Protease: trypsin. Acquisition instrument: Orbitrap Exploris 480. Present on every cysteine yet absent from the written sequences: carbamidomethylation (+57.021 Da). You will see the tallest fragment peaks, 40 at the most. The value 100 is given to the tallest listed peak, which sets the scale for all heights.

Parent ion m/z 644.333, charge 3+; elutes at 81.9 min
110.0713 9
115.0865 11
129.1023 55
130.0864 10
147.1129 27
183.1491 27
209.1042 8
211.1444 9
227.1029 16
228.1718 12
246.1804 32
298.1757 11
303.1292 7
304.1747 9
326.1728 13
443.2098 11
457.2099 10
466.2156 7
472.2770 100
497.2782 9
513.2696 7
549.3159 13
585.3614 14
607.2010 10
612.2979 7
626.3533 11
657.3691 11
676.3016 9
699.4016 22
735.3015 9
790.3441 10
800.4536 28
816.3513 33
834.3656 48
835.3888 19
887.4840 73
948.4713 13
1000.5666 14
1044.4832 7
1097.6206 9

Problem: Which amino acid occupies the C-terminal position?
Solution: Lysine (K).

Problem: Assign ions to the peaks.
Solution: 129.10 y1-18, 130.09 y1-17, 147.11 y1, 211.14 b2-17, 227.10 int(PE), 228.17 b2, 246.18 y2, 298.18 int(PLS), 303.13 int(STN), 326.17 b3-17, 457.21 b9-18^2, 466.22 b9^2, 472.28 y4, 513.27 int(PLSTN), 549.32 y10^2, 585.36 y5, 612.30 b6-64, 626.35 int(PLSTNI), 676.30 b6, 699.40 y6, 800.45 y7, 816.35 b8-18, 834.37 b8, 887.48 y8, 1000.57 y9, 1097.62 y10

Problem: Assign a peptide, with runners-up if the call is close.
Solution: VKDAM[+15.9949]N[+0.9840]GTPLSTNIPEVK
Estimated confidence: 95%
Next best: none in contention

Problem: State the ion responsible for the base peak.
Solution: m/z 472.2770 represents y4, namely the last 4 residues (PEVK), charge 1+.

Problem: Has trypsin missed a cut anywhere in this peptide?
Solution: Yes; the enzyme missed 1, after K2.